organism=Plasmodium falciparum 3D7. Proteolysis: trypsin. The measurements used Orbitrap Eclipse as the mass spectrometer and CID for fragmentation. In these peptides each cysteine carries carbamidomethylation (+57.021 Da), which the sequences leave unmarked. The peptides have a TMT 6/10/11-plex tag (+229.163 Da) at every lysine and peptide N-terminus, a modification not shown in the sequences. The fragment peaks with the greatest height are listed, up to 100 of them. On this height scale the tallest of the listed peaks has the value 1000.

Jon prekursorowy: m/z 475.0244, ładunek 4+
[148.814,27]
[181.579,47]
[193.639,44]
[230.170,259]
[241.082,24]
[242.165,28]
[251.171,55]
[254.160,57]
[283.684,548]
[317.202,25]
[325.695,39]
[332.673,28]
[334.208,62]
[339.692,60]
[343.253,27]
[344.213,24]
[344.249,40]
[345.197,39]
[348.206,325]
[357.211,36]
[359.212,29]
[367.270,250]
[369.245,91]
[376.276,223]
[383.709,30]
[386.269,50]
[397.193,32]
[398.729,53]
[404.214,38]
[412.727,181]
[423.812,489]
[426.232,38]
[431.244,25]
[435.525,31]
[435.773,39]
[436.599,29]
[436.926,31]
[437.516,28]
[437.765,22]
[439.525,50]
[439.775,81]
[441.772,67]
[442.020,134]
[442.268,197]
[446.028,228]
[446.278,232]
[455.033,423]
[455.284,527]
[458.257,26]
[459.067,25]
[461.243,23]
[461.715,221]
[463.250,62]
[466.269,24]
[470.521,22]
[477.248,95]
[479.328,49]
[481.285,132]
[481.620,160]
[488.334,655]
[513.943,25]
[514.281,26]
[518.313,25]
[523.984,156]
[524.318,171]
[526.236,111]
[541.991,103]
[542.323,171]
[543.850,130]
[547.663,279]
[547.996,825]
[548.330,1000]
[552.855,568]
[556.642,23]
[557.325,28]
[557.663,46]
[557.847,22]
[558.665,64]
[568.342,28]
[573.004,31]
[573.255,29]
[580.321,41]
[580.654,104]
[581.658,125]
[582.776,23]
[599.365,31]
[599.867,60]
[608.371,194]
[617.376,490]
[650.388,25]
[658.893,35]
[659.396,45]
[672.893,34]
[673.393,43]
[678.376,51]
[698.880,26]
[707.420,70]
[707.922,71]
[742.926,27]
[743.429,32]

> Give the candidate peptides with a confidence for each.
RPT[Phospho]EEEIKK
Confidence in the match: 0.99

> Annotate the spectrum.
{"488.334": "y4++", "552.855": "y5++", "283.684": "b3-H3PO4++", "617.376": "y6++", "423.812": "y3++", "348.206": "b4-H3PO4++", "230.170": "cleaved tag", "367.270": "y2++", "376.276": "y1+", "461.715": "b5++", "608.371": "y6-H2O++", "412.727": "b5-H3PO4++", "543.850": "y5-H2O++", "526.236": "b6++", "477.248": "b6-H3PO4++", "707.922": "y8-H3PO4++ 13C", "707.420": "y8-H3PO4++", "386.269": "b1+", "479.328": "y4-H2O++", "659.396": "y7-H3PO4++ 13C", "193.639": "b1++", "658.893": "y7-H3PO4++", "397.193": "b4++", "242.165": "b2++", "332.673": "b3++", "698.880": "y7-H2O++", "582.776": "b7++", "470.521": "precursor-H2O++++"}

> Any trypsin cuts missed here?
1; cleavage was missed after K8.

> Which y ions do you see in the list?
y1, y2, y3, y4, y5 and y6.

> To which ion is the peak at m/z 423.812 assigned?
You are looking at y3++ at m/z 423.812, which corresponds to the last 3 residues (IKK), charge 2+.